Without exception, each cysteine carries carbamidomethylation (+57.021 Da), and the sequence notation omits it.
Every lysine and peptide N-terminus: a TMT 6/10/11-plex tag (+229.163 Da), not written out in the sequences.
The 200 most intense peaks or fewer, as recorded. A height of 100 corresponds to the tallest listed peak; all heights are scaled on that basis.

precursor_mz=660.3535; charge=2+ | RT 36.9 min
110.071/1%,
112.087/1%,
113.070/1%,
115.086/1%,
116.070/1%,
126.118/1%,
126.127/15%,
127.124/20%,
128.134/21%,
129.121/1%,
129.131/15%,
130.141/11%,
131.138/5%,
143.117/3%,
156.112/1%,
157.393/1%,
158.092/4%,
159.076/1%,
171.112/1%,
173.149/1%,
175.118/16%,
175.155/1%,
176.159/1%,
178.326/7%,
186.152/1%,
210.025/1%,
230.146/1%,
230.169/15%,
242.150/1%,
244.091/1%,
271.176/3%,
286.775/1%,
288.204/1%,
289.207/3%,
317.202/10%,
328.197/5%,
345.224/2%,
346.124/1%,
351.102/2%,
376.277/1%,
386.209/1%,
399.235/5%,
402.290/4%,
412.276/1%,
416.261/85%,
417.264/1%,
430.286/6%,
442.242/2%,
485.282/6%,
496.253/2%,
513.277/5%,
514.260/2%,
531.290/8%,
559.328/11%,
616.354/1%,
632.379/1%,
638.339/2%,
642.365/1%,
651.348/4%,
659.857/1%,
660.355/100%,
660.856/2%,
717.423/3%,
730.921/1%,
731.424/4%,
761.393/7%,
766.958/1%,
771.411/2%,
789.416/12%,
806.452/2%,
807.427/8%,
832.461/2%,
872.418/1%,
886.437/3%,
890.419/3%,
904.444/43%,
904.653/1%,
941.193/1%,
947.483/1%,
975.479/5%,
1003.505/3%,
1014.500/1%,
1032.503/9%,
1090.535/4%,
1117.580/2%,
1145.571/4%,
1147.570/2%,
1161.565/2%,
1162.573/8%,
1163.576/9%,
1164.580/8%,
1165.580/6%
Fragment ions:
175.118: y1 +R
288.204: y2 +L
345.224: y3 +G
416.261: y4 +A
531.290: y5 +N[Deamidated]
890.419: y8 +ETE
1003.505: y9 +L
317.202: b1 +S
430.286: b2 +L
559.328: b3 +E
789.416: b5 +TE
904.444: b6 +N[Deamidated]
975.479: b7 +A
1032.503: b8 +G
158.092: y1-NH3
271.176: y2-NH3
328.197: y3-NH3
399.235: y4-NH3
514.260: y5-NH3
872.418: y8-H2O
412.276: b2-H2O
642.365: b4-H2O
771.411: b5-H2O
886.437: b6-H2O
1014.500: b8-H2O
289.207: a1
402.290: a2
947.483: a7
651.348: p-H2O^2
660.355: p^2
143.117: internal GL-CO
171.112: internal GL
242.150: internal AGL
244.091: internal N[Deamidated]AG
346.124: internal TEN[Deamidated]
112.087: imm(R-NH3)
230.169: intact tag
126.118: reporter
126.127: reporter
127.124: reporter
128.134: reporter
129.131: reporter
130.141: reporter
131.138: reporter
417.264: y4 13C
660.856: p^2 13C
Rank 1: SLETEN[Deamidated]AGLR
ID confidence: 0.99
Molecular formula: C52[13C]4H95N14[15N]O21 | Intensity explained: 80% | Backbone bonds with an ion: 8 of 9 | Taxon: Homo sapiens | Residues whose order the peaks leave open: T4-E5

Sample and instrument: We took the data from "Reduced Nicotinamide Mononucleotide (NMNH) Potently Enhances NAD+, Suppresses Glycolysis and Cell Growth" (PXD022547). Taxon: Homo sapiens. The protein sample was treated with trypsin for digestion. Tandem mass spectra were obtained on Orbitrap Fusion Lumos by means of HCD fragmentation.